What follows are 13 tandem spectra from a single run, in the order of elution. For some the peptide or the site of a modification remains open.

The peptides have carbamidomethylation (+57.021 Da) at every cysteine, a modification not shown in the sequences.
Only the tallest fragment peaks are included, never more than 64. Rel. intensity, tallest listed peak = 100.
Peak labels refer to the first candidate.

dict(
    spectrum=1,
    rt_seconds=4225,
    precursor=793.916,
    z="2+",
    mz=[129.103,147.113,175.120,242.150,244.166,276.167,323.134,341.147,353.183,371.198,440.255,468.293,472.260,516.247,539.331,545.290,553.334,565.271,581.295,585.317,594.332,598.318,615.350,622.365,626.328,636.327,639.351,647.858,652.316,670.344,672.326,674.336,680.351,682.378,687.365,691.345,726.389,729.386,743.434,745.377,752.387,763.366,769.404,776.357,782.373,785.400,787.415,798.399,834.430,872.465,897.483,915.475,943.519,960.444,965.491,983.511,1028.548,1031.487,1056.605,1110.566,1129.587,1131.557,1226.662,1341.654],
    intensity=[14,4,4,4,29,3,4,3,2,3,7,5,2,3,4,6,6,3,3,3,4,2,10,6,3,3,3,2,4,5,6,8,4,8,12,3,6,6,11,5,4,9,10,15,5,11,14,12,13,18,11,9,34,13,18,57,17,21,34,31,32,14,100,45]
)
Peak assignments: no assignments
Putative peptide: unknown
Measured neutral mass: 1585.817 Da
Part of the spectrum fits: DDKPTLQLESVDPK/2 at m/z 792.91, with 147.113 -> y1, 244.166 -> y2, 545.290 -> y5, 670.344 -> b6, 674.336 -> y6, 787.415 -> y7, 798.399 -> b7, 915.475 -> y8, 1226.662 -> y11, 1341.654 -> b12

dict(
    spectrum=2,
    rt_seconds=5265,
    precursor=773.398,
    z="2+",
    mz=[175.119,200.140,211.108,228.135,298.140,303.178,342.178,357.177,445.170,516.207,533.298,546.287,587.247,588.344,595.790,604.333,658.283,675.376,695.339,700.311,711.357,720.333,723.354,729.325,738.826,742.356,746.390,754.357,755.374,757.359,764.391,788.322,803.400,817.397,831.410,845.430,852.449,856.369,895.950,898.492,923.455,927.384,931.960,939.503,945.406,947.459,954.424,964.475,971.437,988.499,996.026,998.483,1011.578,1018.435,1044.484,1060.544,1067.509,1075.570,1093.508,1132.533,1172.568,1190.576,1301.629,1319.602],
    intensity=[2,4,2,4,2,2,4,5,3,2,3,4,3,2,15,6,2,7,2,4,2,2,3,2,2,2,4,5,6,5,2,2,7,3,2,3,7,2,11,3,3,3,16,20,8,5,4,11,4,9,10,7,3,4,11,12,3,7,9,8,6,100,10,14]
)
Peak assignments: no assignments
Putative peptide: no confident match
Measured neutral mass: 1544.781 Da

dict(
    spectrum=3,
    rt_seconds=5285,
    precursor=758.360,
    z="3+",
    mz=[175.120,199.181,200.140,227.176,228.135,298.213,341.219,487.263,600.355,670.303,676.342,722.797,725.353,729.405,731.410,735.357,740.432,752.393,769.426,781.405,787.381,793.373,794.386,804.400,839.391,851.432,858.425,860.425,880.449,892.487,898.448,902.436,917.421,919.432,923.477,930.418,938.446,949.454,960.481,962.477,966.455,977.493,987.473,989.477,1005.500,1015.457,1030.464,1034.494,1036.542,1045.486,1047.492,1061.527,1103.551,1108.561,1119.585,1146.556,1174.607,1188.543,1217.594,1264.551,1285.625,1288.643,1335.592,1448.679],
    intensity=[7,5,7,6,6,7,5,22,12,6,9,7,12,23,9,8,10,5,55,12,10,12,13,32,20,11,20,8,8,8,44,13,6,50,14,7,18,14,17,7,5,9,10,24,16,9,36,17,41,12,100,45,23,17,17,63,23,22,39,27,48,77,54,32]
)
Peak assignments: no assignments
Putative peptide: no reliable match
Measured neutral mass: 2272.058 Da

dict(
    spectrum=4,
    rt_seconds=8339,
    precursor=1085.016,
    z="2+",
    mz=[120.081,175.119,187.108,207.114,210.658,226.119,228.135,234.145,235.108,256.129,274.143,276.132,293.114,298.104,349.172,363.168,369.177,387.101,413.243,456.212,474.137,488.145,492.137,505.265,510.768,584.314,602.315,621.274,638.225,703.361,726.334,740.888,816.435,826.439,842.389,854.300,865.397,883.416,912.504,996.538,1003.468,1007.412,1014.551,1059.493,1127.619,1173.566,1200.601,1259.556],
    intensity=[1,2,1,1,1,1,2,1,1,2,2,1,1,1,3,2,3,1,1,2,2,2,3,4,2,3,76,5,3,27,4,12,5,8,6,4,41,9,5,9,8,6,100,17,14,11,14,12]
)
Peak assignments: no assignments
Putative peptide: no reliable match
Measured neutral mass: 2168.017 Da

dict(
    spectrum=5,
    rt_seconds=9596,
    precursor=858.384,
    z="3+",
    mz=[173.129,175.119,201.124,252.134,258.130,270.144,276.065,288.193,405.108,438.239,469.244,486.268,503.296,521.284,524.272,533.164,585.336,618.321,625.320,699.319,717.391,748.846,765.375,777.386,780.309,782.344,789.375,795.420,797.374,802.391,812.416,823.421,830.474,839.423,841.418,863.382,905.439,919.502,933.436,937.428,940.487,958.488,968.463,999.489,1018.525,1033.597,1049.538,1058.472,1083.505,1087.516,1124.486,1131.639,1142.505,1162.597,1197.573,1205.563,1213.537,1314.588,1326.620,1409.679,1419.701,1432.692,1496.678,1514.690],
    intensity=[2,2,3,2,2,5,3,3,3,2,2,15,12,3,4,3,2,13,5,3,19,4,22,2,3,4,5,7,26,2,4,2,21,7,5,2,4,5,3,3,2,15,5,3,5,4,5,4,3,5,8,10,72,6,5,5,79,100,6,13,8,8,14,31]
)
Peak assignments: no assignments
Putative peptide: unassigned
Measured neutral mass: 2572.130 Da

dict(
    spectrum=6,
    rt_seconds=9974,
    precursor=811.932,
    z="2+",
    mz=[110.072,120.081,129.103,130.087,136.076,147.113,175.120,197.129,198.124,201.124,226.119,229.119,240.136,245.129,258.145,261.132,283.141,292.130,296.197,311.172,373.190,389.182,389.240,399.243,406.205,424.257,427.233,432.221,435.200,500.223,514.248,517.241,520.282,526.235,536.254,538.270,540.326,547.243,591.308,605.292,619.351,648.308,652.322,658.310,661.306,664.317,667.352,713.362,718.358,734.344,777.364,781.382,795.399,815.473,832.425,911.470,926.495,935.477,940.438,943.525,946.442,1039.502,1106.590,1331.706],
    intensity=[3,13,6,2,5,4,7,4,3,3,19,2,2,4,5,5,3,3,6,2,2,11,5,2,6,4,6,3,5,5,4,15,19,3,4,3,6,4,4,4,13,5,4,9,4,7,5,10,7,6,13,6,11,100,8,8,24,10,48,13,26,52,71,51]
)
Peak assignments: no assignments
Putative peptide: no confident match
Measured neutral mass: 1621.849 Da

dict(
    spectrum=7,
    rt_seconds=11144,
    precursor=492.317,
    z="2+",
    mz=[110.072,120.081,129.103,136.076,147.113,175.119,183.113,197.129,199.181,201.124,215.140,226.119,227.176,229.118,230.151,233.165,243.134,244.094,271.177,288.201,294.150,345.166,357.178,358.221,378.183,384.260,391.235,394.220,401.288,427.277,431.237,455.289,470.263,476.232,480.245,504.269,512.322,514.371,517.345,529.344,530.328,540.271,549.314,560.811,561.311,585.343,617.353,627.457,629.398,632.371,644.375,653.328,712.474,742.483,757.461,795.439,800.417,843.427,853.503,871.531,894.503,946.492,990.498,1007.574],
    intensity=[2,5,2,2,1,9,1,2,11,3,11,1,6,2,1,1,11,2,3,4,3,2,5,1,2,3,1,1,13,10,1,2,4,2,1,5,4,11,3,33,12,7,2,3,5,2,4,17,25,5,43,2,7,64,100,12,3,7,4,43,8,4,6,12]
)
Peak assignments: no assignments
Putative peptide: none found
Measured neutral mass: 982.619 Da
Part of the spectrum fits: LELVELIR/2 at m/z 492.81, with 175.119 -> y1, 243.134 -> b2, 288.201 -> y2, 401.288 -> y3, 455.289 -> b4, 530.328 -> y4, 629.398 -> y5, 742.483 -> y6, 871.531 -> y7

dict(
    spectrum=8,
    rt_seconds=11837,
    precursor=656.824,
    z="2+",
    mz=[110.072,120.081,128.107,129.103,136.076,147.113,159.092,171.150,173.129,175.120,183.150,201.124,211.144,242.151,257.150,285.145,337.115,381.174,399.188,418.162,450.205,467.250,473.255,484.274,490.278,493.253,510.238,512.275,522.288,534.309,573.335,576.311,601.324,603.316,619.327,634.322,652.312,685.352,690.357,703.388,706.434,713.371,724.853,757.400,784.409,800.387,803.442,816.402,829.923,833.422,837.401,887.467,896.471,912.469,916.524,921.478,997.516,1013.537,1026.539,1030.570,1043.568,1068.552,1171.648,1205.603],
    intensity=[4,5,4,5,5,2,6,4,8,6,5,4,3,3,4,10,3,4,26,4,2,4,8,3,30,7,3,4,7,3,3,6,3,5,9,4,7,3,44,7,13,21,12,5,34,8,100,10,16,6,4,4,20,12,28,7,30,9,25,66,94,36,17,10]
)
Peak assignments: no assignments
Putative peptide: not identified
Measured neutral mass: 1311.633 Da

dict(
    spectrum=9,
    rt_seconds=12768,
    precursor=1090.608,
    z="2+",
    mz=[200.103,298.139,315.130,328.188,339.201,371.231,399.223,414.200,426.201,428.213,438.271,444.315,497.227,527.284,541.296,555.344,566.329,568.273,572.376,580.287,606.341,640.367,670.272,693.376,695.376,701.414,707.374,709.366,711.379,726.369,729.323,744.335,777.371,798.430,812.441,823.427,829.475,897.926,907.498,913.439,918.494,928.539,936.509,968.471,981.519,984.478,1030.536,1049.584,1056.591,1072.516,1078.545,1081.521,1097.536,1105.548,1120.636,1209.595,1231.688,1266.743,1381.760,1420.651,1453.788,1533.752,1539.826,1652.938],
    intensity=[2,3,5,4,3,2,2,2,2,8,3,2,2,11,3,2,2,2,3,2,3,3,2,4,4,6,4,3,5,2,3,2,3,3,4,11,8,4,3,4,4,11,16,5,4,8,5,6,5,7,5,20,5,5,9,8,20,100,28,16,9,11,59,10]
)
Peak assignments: no assignments
Putative peptide: none found
Measured neutral mass: 2179.201 Da
Part of the spectrum fits: VLDAQLSADPLQVQEQLLAK/2 at m/z 1090.11, with 328.188 -> b3, 399.223 -> b4, 444.315 -> y4, 527.284 -> b5, 572.376 -> y5, 640.367 -> b6, 798.430 -> b8, 829.475 -> y7, 1266.743 -> y11, 1381.760 -> y12

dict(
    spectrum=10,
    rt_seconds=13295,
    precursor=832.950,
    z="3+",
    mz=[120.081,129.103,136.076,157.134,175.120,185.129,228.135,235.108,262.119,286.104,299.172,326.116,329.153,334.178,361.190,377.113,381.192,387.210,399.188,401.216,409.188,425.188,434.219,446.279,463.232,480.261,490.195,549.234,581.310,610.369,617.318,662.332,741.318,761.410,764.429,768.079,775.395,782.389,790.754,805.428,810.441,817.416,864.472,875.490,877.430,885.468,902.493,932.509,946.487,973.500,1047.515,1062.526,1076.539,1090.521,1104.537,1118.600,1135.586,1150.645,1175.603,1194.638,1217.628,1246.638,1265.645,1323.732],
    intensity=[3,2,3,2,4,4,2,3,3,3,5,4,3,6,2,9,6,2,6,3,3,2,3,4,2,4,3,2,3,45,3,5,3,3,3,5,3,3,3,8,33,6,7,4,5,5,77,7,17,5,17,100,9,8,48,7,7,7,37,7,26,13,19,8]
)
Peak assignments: no assignments
Putative peptide: no confident match
Measured neutral mass: 2495.828 Da

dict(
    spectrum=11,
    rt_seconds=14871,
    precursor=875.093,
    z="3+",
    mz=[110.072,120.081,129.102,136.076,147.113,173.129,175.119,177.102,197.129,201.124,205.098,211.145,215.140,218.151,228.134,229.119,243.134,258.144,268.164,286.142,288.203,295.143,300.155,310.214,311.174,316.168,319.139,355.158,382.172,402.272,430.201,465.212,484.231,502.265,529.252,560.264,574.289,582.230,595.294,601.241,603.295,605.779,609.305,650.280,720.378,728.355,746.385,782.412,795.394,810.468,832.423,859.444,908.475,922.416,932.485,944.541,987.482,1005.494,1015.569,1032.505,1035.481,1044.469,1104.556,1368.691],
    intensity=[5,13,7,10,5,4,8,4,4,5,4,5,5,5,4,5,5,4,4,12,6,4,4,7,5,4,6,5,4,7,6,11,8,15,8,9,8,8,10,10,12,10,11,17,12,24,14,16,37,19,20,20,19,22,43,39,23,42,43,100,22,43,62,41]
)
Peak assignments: 944.541 -> y9, 987.482 -> y18-NH3^2+, 746.385 -> b8, 120.081 -> imm. F, 129.102 -> y1-H2O, 402.272 -> y4, 319.139 -> b3, 147.113 -> y1, 201.124 -> y2-NH3, 218.151 -> y2, 205.098 -> b2, 177.102 -> a2
Putative peptide: GFNVGASIVEDDQM(+15.99)EAATQLEALAK
Conf.: likely, 70%
Measured neutral mass: 2622.257 Da

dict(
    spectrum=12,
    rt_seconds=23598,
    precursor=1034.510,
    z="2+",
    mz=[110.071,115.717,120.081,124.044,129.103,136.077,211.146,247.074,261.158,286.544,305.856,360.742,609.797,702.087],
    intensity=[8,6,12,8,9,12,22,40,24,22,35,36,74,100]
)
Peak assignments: no assignments
Putative peptide: unassigned
Measured neutral mass: 2067.005 Da

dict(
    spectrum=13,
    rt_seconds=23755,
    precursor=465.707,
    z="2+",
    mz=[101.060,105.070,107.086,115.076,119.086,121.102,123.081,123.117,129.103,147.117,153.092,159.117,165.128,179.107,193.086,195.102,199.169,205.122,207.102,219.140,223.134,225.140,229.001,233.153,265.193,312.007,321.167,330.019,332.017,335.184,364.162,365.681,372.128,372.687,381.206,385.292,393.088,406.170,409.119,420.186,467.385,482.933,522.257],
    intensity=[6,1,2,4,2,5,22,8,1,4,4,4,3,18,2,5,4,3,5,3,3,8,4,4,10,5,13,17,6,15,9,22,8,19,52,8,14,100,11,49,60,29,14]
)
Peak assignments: 522.257 -> y4, 129.103 -> y1-H2O
Putative peptide: CFTDM(+15.99)LK
Conf.: unlikely, 30%
Measured neutral mass: 929.399 Da

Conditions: The study covers Homo sapiens and Toxoplasma gondii RH. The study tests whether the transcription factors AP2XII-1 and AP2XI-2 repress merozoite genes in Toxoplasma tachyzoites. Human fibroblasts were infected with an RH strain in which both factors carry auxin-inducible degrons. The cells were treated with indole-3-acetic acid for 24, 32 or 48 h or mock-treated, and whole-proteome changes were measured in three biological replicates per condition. Conditions of this sample: strain: RH AP2XII-1 mAID / AP2XI-2 mAID; material: infected human foreskin fibroblast cells; genotype: AP2XII-1 and AP2XI-2 conditional double knockdown (auxin-inducible degron); treatment: indole-3-acetic acid (AP2 depletion); time: 48 h; medium: DMEM with 10% fetal bovine serum. The protease here was trypsin. Spectra from Q Exactive HF.